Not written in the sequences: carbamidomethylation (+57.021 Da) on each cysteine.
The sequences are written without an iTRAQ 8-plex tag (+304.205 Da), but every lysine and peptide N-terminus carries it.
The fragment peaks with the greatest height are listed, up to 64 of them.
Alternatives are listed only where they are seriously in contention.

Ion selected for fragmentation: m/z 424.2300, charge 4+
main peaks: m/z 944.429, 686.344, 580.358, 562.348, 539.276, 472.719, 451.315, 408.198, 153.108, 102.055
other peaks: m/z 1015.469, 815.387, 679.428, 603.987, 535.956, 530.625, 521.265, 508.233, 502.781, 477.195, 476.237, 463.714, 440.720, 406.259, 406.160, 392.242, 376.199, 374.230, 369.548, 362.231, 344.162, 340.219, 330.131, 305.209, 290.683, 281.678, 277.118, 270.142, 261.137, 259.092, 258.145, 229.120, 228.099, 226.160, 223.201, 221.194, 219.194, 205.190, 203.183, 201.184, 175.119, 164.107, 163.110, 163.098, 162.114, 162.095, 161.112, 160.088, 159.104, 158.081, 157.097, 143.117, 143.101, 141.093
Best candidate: SM(+15.99)FEEAVEK, 99%
PTMs: oxidation on M2 | Error: +3.2 ppm | Backbone bonds with an ion: 8 of 8 | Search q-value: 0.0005 | Taxon: Phaeodactylum tricornutum
Assigned peaks: Imm-E = 102.06 | y1++ = 226.16 | int EE = 259.09 | int FE = 277.12 | y2-H2O++ = 281.68 | y2++ = 290.68 | whole tag = 305.21 | y3++ = 340.22 | b1 = 392.24 | int FEE = 406.16 | y1 = 451.32 | int FEEA = 477.20 | b2-H2O = 521.27 | b2 = 539.28 | y2-H2O = 562.35 | y2 = 580.36 | y3 = 679.43 | b3 = 686.34 | b4 = 815.39 | b5 = 944.43 | b6 = 1015.47

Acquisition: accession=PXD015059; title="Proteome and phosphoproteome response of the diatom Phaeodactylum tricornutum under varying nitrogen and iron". This one is from Phaeodactylum tricornutum. Recorded for this sample: material: cells. Protease for the digest: trypsin. The experiment used LTQ Orbitrap Velos as its mass spectrometer.